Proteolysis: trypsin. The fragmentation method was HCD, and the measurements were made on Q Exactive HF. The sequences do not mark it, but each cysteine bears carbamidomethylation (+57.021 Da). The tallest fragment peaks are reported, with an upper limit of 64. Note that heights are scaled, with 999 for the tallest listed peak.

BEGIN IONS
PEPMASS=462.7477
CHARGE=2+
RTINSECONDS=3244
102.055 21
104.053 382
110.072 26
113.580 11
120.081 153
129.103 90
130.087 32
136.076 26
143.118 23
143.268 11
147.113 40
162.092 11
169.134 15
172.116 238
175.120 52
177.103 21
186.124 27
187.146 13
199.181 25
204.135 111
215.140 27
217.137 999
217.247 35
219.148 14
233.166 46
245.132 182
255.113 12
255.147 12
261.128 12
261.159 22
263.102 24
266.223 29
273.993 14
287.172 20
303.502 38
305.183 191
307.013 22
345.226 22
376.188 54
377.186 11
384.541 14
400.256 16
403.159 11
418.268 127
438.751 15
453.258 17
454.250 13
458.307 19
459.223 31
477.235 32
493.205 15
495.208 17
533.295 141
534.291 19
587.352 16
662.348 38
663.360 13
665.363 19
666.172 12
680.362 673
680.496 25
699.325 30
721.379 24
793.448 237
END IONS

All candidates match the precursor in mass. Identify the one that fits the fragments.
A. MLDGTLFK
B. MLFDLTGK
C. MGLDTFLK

(B)
Per candidate, the matched b and y ions number 4 for A, 8 for B and 2 for C.

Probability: 99%
Fragment annotation:
- 147.11: y1
- 204.14: y2
- 305.18: y3
- 418.27: y4
- 533.30: y5
- 680.36: y6
- 793.45: y7
- 245.13: b2
- 129.10: y1-H2O
- 130.09: y1-NH3
- 186.12: y2-H2O
- 287.17: y3-H2O
- 400.26: y4-H2O
- 662.35: y6-H2O
- 217.14: a2
- 187.15: int. LT-CO
- 215.14: int. LT
- 233.17: int. LF-CO
- 261.16: int. LF
- 263.10: int. FD
- 376.19: int. LFD
- 477.24: int. FDLT
- 104.05: imm M
- 120.08: imm F